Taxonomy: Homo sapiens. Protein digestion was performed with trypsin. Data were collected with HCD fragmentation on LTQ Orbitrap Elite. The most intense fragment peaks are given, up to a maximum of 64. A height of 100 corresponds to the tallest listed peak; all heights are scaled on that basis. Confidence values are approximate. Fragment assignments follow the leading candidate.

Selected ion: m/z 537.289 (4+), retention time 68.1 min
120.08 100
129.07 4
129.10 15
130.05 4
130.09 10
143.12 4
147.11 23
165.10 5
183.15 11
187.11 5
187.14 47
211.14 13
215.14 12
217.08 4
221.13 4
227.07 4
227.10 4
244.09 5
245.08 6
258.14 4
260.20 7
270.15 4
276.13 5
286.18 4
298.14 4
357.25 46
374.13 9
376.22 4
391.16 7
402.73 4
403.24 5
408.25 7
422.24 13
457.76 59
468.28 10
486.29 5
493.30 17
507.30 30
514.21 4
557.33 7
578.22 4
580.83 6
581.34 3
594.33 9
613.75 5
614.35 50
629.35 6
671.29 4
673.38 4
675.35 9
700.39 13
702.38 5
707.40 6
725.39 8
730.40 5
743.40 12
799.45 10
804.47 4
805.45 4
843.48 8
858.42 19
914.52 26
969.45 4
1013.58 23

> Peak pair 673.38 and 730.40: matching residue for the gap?
A difference of 57.02 is observed; it matches glycine (G), residue mass 57.02.

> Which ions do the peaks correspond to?
147.11 [y1+ +K], 260.20 [y2+ +L], 357.25 [y3+ +P], 486.29 [y4+ +E], 557.33 [y5+ +A], 614.35 [y6+ +G], 743.40 [y7+ +E], 858.42 [y8+ +D], 215.14 [b2+ +TI], 286.18 [b3+ +A], 673.38 [b6+ +LHH], 730.40 [b7+ +G], 843.48 [b8+ +L], 422.24 [b8++], 914.52 [b9+ +A], 457.76 [b9++], 1013.58 [b10+ +V], 507.30 [b10++], 580.83 [b11++ +F], 702.38 [b13++ +QD], 129.10 [y1-H2O+], 130.09 [y1-NH3+], 468.28 [y4-H2O+], 969.45 [y9-NH3+], 187.14 [a2+], 129.07 [GA internal], 183.15 [PL-CO internal], 211.14 [PL internal], 217.08 [DE-CO internal], 227.07 [DE-H2O internal], 227.10 [EP internal], 244.09 [QD internal], 245.08 [DE internal], 276.13 [FQ internal], 298.14 [AEP internal], 391.16 [FQD internal], 120.08 [Imm-F]

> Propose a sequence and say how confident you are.
TIALHHGLAVFQDEGAEPLK 99%

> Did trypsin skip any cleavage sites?
The peptide contains none.

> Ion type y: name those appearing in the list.
y1, y2, y3, y4, y5, y6, y7 and y8.

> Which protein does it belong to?
Complement C4-A (C4A, P0C0L4), residues 1146 to 1165 (other genes whose proteins hold it: 1).